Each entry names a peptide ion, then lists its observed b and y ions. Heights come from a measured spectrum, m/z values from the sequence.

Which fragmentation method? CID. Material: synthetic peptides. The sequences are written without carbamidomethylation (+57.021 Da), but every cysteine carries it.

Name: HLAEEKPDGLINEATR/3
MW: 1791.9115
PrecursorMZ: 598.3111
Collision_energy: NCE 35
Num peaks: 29
251.150 36 b2
276.167 1 y2
322.187 3 b3
347.204 6 y3
403.214 2 b7 2+
451.230 11 b4
460.727 13 b8 2+
476.246 5 y4
489.238 1 b9 2+
543.283 29 y10 2+
545.780 5 b10 2+
580.273 17 b5
590.289 28 y5
607.330 7 y11 2+
659.344 1 b12 2+
671.852 21 y12 2+
703.373 23 y6
708.367 14 b6
723.865 4 b13 2+
736.373 13 y13 2+
759.383 1 b14 2+
771.892 100 y14 2+
809.907 1 b15 2+
816.457 4 y7
828.434 55 y15 2+
873.479 28 y8
988.506 4 y9
1085.559 32 y10
1090.553 1 b10

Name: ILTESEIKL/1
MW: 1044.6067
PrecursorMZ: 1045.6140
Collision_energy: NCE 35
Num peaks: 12
328.223 4 b3
373.281 7 y3
457.266 11 b4
502.324 4 y4
544.298 10 b5
589.356 23 y5
673.340 100 b6
718.398 8 y6
786.424 62 b7
819.446 21 y7
914.519 17 b8
932.530 23 y8

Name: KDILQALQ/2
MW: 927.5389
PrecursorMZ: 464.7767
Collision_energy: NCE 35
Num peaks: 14
147.076 34 y1
244.129 6 b2
260.160 16 y2
299.682 1 b5 2+
331.198 38 y3
335.200 2 b6 2+
357.213 13 b3
391.742 6 b7 2+
470.297 10 b4
572.340 11 y5
598.356 61 b5
669.393 22 b6
685.424 2 y6
782.477 100 b7

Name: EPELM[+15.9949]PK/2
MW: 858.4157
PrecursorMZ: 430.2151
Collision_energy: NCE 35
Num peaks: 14
147.113 21 y1
227.103 22 b2
244.166 100 y2
252.646 3 y4 2+
317.167 17 y5 2+
356.145 27 b3
365.694 12 y6 2+
391.201 100 y3
469.229 15 b4
504.285 32 y4
616.265 14 b5
633.328 23 y5
713.317 17 b6
730.380 9 y6

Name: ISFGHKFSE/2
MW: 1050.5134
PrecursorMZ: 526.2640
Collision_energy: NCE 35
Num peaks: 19
201.123 8 b2
235.092 17 y2
324.161 8 y5 2+
352.672 7 y6 2+
382.161 4 y3
405.213 3 b4
409.221 2 b7 2+
426.206 100 y7 2+
452.737 31 b8 2+
469.722 88 y8 2+
510.256 15 y4
542.272 7 b5
647.315 15 y5
670.367 11 b6
704.336 37 y6
817.436 13 b7
851.405 31 y7
904.468 7 b8
938.437 10 y8

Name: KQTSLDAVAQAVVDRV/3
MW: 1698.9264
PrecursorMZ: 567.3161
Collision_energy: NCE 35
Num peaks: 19
389.214 12 y3
393.727 2 y7 2+
422.232 7 b8 2+
429.246 2 y8 2+
457.751 10 b9 2+
488.283 24 y4
521.780 7 b10 2+
557.299 32 b11 2+
558.325 7 b5
587.351 24 y5
606.833 17 b12 2+
656.367 15 b13 2+
658.388 12 y6
713.880 12 b14 2+
744.389 5 b7
786.447 7 y7
791.931 100 b15 2+
843.457 7 b8
914.494 2 b9

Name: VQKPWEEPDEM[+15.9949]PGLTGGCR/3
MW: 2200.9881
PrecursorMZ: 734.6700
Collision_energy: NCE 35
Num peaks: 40
228.134 3 b2
356.229 3 b3
392.171 3 y3
409.203 32 y8 2+
449.193 17 y4
453.282 1 b4
482.721 6 y9 2+
497.753 1 b8 2+
547.242 5 y10 2+
550.240 35 y5
555.267 3 b9 2+
604.755 2 y11 2+
619.788 6 b10 2+
639.361 4 b5
653.282 52 y12 2+
663.324 13 y6
693.306 41 b11 2+
717.803 17 y13 2+
720.346 16 y7
768.404 10 b6
770.343 4 b13 2+
782.324 2 y14 2+
817.398 100 y8
826.885 10 b14 2+
875.364 2 y15 2+
877.409 10 b15 2+
897.446 24 b7
905.919 2 b16 2+
923.890 51 y16 2+
964.434 7 y9
987.938 26 y17 2+
994.499 2 b8
1014.445 2 b18 2+
1051.967 1 y18 2+
1093.476 2 y10
1109.526 8 b9
1208.503 1 y11
1238.569 5 b10
1305.556 2 y12
1385.604 14 b11

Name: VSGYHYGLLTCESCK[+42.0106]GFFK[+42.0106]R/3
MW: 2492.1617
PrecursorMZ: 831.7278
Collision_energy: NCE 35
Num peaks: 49
320.184 1 y4 2+
345.224 17 y2
348.695 2 y5 2+
354.161 1 b6 2+
382.672 4 b7 2+
433.748 8 y6 2+
439.214 2 b8 2+
492.293 59 y3
495.756 3 b9 2+
513.763 7 y7 2+
544.251 8 b5
546.280 7 b10 2+
557.279 20 y8 2+
621.800 5 y9 2+
626.295 3 b11 2+
639.361 27 y4
690.816 18 b12 2+
696.383 100 y5
701.816 23 y10 2+
707.315 13 b6
734.332 11 b13 2+
752.340 31 y11 2+
764.336 7 b7
808.882 11 y12 2+
814.348 53 b14 2+
865.424 2 y13 2+
866.488 28 y6
877.420 14 b8
893.934 5 y14 2+
899.400 61 b15 2+
927.911 29 b16 2+
975.466 7 y15 2+
990.504 25 b9
1001.445 55 b17 2+
1026.519 19 y7
1043.995 6 y16 2+
1074.979 43 b18 2+
1091.552 21 b10
1113.551 23 y8
1125.527 6 y17 2+
1154.038 4 y18 2+
1160.032 62 b19 2+
1197.554 2 y19 2+
1242.594 7 y9
1251.583 3 b11
1380.625 8 b12
1402.624 6 y10
1467.657 3 b13
1627.688 1 b14

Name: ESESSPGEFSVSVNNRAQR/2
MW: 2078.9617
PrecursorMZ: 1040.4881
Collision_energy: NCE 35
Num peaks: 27
374.215 4 y3
522.289 1 y9 2+
530.316 1 y4
565.805 2 y10 2+
617.241 2 b6
639.339 45 y11 2+
644.359 3 y5
703.860 4 y12 2+
732.371 3 y13 2+
758.402 3 y6
780.898 40 y14 2+
803.305 2 b8
824.414 17 y15 2+
857.470 3 y7
867.930 100 y16 2+
932.451 11 y17 2+
944.502 8 y8
950.374 2 b9
953.432 2 b18 2+
975.967 96 y18 2+
1130.603 2 y10
1136.474 1 b11
1277.671 9 y11
1560.788 3 y14
1706.762 4 b16
1777.799 3 b17
1905.857 16 b18

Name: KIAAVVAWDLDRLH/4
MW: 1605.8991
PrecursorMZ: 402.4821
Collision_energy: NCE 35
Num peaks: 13
242.186 2 b2
291.702 9 b6 2+
313.223 2 b3
327.190 9 y5 2+
342.510 18 y8 3+
375.533 31 y9 3+
384.261 18 b4
477.743 45 y7 2+
483.329 31 b5
484.617 9 b13 3+
513.262 100 y8 2+
562.796 20 y9 2+
582.397 10 b6

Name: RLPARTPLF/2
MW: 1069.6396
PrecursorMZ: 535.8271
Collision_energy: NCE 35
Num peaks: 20
166.086 10 y1
270.192 23 b2
279.170 7 y2
297.695 33 b5 2+
317.190 8 y5 2+
348.219 24 b6 2+
367.245 2 b3
376.223 18 y3
396.746 3 b7 2+
401.235 9 y7 2+
438.282 12 b4
453.288 63 b8 2+
457.777 4 y8 2+
477.271 15 y4
594.383 8 b5
633.372 4 y5
704.409 2 y6
801.462 100 y7
905.568 4 b8
914.546 50 y8